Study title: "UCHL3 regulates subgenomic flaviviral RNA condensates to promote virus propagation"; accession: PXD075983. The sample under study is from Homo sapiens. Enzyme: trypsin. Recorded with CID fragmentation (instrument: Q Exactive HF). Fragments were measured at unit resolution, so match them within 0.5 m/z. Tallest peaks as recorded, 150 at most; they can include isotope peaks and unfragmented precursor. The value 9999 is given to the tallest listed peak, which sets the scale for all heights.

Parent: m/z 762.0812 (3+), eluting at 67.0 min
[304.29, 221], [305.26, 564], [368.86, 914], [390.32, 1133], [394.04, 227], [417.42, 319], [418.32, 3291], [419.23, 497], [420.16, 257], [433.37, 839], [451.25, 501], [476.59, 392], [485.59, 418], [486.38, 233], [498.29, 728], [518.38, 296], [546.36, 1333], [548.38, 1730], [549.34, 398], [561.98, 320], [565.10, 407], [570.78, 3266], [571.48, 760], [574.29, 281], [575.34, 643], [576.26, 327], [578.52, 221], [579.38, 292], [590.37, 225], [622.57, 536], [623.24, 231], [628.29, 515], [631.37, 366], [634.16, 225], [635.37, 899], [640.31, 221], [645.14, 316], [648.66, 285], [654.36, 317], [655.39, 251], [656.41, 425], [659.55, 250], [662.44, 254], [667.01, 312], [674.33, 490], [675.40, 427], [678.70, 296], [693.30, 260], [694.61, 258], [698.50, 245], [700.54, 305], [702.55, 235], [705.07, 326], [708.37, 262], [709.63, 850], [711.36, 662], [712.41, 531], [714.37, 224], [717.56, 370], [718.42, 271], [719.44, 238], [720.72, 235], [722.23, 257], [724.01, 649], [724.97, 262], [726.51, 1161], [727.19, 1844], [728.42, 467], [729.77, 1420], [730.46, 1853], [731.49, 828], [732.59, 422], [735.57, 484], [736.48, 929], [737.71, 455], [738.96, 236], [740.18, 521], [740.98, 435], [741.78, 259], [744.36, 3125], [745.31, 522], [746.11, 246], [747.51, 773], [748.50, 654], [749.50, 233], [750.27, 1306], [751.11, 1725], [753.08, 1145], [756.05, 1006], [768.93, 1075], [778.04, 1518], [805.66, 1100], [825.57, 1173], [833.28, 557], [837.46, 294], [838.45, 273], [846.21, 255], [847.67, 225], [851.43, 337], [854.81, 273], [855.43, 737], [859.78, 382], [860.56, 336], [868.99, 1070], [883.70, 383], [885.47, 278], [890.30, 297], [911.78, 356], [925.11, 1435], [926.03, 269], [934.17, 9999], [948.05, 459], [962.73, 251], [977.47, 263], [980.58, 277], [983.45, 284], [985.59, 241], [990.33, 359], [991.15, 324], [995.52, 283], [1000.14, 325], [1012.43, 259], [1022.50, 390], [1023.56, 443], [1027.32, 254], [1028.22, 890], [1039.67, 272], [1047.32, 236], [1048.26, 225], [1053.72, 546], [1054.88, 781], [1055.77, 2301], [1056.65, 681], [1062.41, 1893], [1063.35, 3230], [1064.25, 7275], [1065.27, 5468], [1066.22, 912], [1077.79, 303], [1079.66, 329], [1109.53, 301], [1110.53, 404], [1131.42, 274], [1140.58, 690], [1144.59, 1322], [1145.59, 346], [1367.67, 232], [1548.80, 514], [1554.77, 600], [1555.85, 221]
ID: [+304.2071]-LPSQPTTDTSTDK[+304.2071]ER
Certainty: almost certain
Alternative assignments: none close
PTMs: a TMTpro tag on the N-terminus and a TMTpro tag on K13; Error: +0.6 ppm; Cleavages seen: 9 of 14; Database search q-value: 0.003; Source protein: Biorientation of chromosomes in cell division protein 1-like 1 (BOD1L1, Q8NFC6); Protein positions: 237-251; Neutral mass: 2283.222 Da; Stretches of unproven order: P2-Q4, T6-D8, S10-T11
Ions assigned: 304.29 [y2] | 368.86 [y3²⁺] | 390.32 [a1] | 418.32 [b1] | 419.23 [b1 M+1] | 570.78 [y7²⁺] | 729.77 [y10²⁺] | 730.46 [b4] | 731.49 [b4 M+1] | 736.48 [y3] | 756.05 [prec-H2O³⁺] | 768.93 [y11-H2O²⁺] | 778.04 [y11²⁺] | 851.43 [y4] | 925.11 [y14-H2O²⁺] | 934.17 [y14²⁺] | 1039.67 [y6] | 1055.77 [b14²⁺] | 1140.58 [y7] | 1144.59 [b8] | 1145.59 [b8 M+1] | 1548.80 [b12] | 1554.77 [y11] | 1555.85 [y11 M+1]